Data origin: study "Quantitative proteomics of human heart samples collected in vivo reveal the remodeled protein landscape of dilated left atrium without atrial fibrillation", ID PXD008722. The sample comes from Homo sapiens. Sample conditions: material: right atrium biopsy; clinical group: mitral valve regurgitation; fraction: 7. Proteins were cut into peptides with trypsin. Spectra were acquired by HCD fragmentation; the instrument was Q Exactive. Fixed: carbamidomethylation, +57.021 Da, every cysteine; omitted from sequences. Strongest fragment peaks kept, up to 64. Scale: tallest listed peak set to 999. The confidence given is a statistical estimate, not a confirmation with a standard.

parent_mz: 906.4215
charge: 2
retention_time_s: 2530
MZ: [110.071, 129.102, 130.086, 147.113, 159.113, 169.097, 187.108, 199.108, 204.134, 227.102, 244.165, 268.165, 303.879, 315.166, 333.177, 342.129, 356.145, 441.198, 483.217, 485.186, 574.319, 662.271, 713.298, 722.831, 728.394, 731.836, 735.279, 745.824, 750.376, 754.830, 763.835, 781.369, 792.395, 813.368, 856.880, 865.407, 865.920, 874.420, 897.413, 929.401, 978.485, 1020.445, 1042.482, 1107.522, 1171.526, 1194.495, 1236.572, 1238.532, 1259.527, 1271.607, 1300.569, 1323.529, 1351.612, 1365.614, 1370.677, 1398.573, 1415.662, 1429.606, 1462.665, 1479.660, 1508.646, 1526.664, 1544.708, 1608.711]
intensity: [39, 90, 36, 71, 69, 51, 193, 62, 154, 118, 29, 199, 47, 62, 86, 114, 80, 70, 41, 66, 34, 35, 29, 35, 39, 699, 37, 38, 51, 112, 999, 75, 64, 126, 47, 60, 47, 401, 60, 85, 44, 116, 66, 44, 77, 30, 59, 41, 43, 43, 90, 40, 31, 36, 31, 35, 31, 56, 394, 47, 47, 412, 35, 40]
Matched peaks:
147.113 y1 +K
204.134 y2 +G
333.177 y3 +E
574.319 y5 +LQ
792.395 y7 +AM[+15.9949]
929.401 y8 +D[+21.9819]
1042.482 y9 +L
1171.526 y10 +E
1300.569 y11 +E
1429.606 y12 +E
1526.664 y13 +P
763.835 y13²⁺
813.368 y14²⁺ +V
856.880 y15²⁺ +S
187.108 b2 +VS
1020.445 b9
1238.532 b11 +AM[+15.9949]
1351.612 b12 +L
1479.660 b13 +Q
1608.711 b14 +E
129.102 y1-H2O
130.086 y1-NH3
315.166 y3-H2O
728.394 y7-CH4SO
865.407 y8-CH4SO
978.485 y9-CH4SO
1107.522 y10-CH4SO
1236.572 y11-CH4SO
1365.614 y12-CH4SO
1462.665 y13-CH4SO
1508.646 y13-H2O
731.836 y13-CH4SO²⁺
754.830 y13-H2O²⁺
781.369 y14-CH4SO²⁺
169.097 b2-H2O
268.165 b3-H2O
1415.662 b13-CH4SO
1544.708 b14-CH4SO
159.113 a2
874.420 precursor-CH4SO²⁺
897.413 precursor-H2O²⁺
199.108 internal-PE-CO
227.102 internal-PE
356.145 internal-PEE
485.186 internal-PEEE
735.279 internal-PEEELD[+21.9819]
First choice: VSVPEEELDAM[+15.9949]LQEGK and a sodium ion in place of a proton (+21.982 Da), position not fixed by the fragments
P(correct): 0.90
Taxon: Homo sapiens | Observed mass: 1810.828 Da